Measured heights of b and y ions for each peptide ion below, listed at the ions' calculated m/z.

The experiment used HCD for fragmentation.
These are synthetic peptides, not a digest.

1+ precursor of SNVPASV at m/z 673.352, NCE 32
202.082 | 35 "b2"
205.118 | 14 "y2"
276.155 | 6 "y3"
301.151 | 11 "b3"
373.208 | 100 "y4"
398.203 | 2 "b4"
469.241 | 2 "b5"
472.277 | 6 "y5"
556.273 | 3 "b6"

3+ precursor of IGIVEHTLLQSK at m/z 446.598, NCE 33
147.113 | 50 "y1"
171.113 | 81 "b2"
234.145 | 100 "y2"
284.197 | 4 "b3"
362.203 | 37 "y3"
413.743 | 81 "y7++"
432.253 | 2 "b8++"
475.287 | 53 "y4"
478.264 | 37 "y8++"
527.798 | 75 "y9++"
584.340 | 28 "y10++"
588.372 | 46 "y5"
612.851 | 99 "y11++"
689.419 | 99 "y6"
750.414 | 30 "b7"
826.478 | 85 "y7"
863.499 | 32 "b8"
955.521 | 60 "y8"
1054.589 | 33 "y9"

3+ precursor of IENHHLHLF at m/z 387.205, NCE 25
166.086 | 43 "y1"
243.134 | 8 "b2"
279.170 | 20 "y2"
333.690 | 2 "y5++"
402.219 | 13 "y6++"
416.229 | 9 "y3"
441.222 | 53 "b7++"
459.241 | 29 "y7++"
497.764 | 7 "b8++"
523.762 | 100 "y8++"
529.313 | 6 "y4"
631.295 | 10 "b5"
666.372 | 15 "y5"
744.379 | 7 "b6"
803.431 | 3 "y6"
881.438 | 4 "b7"

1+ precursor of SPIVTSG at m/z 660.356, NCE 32
163.071 | 5 "y2"
185.092 | 33 "b2"
264.119 | 7 "y3"
298.176 | 100 "b3"
363.187 | 6 "y4"
397.245 | 41 "b4"
498.292 | 11 "b5"

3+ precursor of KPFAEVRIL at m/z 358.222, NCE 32
132.102 | 31 "y1"
226.155 | 56 "b2"
245.186 | 8 "y2"
373.223 | 53 "b3"
401.287 | 74 "y3"
414.740 | 12 "b7++"
444.261 | 46 "b4"
500.355 | 100 "y4"
573.303 | 15 "b5"
629.398 | 35 "y5"
672.372 | 6 "b6"

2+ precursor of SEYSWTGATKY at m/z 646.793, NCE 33
182.081 | 28 "y1"
217.082 | 100 "b2"
310.176 | 26 "y2"
380.145 | 13 "b3"
411.224 | 20 "y3"
467.177 | 6 "b4"
482.261 | 8 "y4"
539.282 | 35 "y5"
640.330 | 45 "y6"
826.409 | 36 "y7"
913.441 | 61 "y8"
1076.505 | 51 "y9"

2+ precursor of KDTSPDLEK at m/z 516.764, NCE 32
147.113 | 45 "y1"
244.129 | 19 "b2"
276.155 | 14 "y2"
389.239 | 26 "y3"
601.319 | 44 "y5"
644.289 | 21 "b6"
688.351 | 23 "y6"
757.373 | 8 "b7"
789.399 | 66 "y7"
886.415 | 20 "b8"
904.426 | 100 "y8"

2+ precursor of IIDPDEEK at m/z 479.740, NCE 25
147.113 | 1 "y1"
227.175 | 32 "b2"
276.155 | 4 "y2"
309.142 | 2 "y5++"
342.202 | 11 "b3"
366.656 | 1 "y6++"
405.198 | 4 "y3"
423.198 | 1 "y7++"
520.225 | 2 "y4"
617.278 | 63 "y5"
732.305 | 100 "y6"
845.389 | 21 "y7"

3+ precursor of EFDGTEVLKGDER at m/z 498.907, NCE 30
175.119 | 20 "y1"
277.118 | 2 "b2"
302.656 | 10 "y5++"
304.162 | 35 "y2"
359.198 | 9 "y6++"
408.732 | 12 "y7++"
419.188 | 2 "y3"
473.254 | 23 "y8++"
476.210 | 40 "y4"
523.777 | 22 "y9++"
552.288 | 72 "y10++"
604.305 | 32 "y5"
609.802 | 100 "y11++"
683.336 | 7 "y12++"
717.389 | 31 "y6"
816.457 | 14 "y7"
945.500 | 6 "y8"

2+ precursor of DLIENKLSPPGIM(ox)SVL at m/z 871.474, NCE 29
132.102 | 1 "y1"
229.118 | 25 "b2"
231.170 | 3 "y2"
318.202 | 1 "y3"
342.202 | 16 "b3"
465.238 | 5 "y4"
471.245 | 8 "b4"
505.779 | 1 "b9++"
554.306 | 5 "b10++"
582.817 | 4 "b11++"
585.288 | 5 "b5"
639.359 | 4 "b12++"
712.876 | 4 "b13++"
713.383 | 7 "b6"
732.396 | 11 "y7"
756.392 | 4 "b14++"
805.927 | 3 "b15++"
826.467 | 19 "b7"
829.449 | 100 "y8"
913.499 | 72 "b8"
916.481 | 6 "y9"
1010.552 | 4 "b9"
1107.604 | 1 "b10"
1157.660 | 2 "y11"
1164.626 | 5 "b11"
1271.703 | 2 "y12"
1277.710 | 9 "b12"
1400.745 | 2 "y13"

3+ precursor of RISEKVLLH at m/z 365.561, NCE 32
156.077 | 100 "y1"
269.161 | 29 "y2"
270.192 | 11 "b2"
357.224 | 26 "b3"
382.245 | 18 "y3"
413.761 | 3 "b7++"
481.313 | 13 "y4"
486.267 | 34 "b4"
609.408 | 1 "y5"
614.362 | 29 "b5"
713.430 | 3 "b6"
826.515 | 2 "b7"

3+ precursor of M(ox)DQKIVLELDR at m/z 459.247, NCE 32
175.119 | 43 "y1"
202.119 | 1 "y3++"
263.070 | 8 "b2"
290.146 | 15 "y2"
316.657 | 2 "b5++"
323.182 | 3 "y5++"
366.191 | 1 "b6++"
391.128 | 18 "b3"
403.230 | 56 "y3"
493.306 | 2 "y8++"
519.223 | 19 "b4"
532.273 | 97 "y4"
614.848 | 1 "y10++"
632.307 | 44 "b5"
645.357 | 100 "y5"
731.376 | 16 "b6"
744.425 | 27 "y6"
844.460 | 2 "b7"
857.509 | 8 "y7"
985.604 | 1 "y8"

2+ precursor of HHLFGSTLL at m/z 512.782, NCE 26
132.102 | 43 "y1"
245.186 | 44 "y2"
275.125 | 19 "b2"
296.653 | 5 "b5++"
340.169 | 6 "b6++"
346.234 | 3 "y3"
388.209 | 11 "b3"
390.693 | 39 "b7++"
447.235 | 11 "b8++"
535.278 | 11 "b4"
592.299 | 15 "b5"
637.356 | 3 "y6"
679.331 | 16 "b6"
780.379 | 100 "b7"
893.463 | 41 "b8"